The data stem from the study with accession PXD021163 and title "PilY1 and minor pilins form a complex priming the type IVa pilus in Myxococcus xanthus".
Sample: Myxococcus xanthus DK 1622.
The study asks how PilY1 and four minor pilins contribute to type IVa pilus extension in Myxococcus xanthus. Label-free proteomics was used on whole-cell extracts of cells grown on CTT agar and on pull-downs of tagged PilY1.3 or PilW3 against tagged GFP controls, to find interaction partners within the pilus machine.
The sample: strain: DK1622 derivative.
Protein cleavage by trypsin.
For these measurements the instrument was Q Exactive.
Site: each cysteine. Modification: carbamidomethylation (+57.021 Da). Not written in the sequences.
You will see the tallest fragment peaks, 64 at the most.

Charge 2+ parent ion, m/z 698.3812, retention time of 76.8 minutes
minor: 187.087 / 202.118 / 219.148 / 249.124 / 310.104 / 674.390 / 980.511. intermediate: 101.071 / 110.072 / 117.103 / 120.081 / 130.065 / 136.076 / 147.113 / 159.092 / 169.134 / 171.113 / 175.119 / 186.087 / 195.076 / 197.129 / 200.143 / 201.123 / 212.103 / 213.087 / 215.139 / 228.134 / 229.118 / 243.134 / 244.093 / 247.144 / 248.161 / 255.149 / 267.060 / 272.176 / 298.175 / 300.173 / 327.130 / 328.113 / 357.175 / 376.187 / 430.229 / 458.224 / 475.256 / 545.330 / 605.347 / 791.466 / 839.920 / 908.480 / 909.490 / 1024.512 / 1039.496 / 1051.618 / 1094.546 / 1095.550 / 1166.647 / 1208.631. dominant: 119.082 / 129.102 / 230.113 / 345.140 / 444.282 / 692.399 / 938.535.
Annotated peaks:
imm Q 101.071
imm F 120.081
y1-H2O 129.102
y1 147.113
internal PV-CO 169.134
internal PV 197.129
internal VT 201.123
a2 202.118
b2-H2O 212.103
b2-NH3 213.087
internal FV-CO 219.148
internal DI 229.118
b2 230.113
internal QD 244.093
internal FV 247.144
y2 248.161
internal FT 249.124
internal TPV 298.175
b3-H2O 327.130
b3-NH3 328.113
b3 345.140
internal QDI 357.175
internal DIF 376.187
a4 430.229
y4 444.282
b4 458.224
internal DIFV 475.256
y5 545.330
y6-H2O 674.390
y6 692.399
y7 791.466
y8 938.535
y9 1051.618
y10 1166.647
Plausible peptides:
* TQDIFVFTPVTK (confidence 0.99)
Formula: C66H102N14O19; Precursor error: +2.3 ppm; Matched intensity: 66%; From protein: Type II/IV secretion system ATPase, TadA family (MXAN_0759, Q1DE98); Position in protein: 363-374; Precursor neutral mass: 1394.748 Da; Residues whose order the peaks leave open: T1-Q2, P9-V10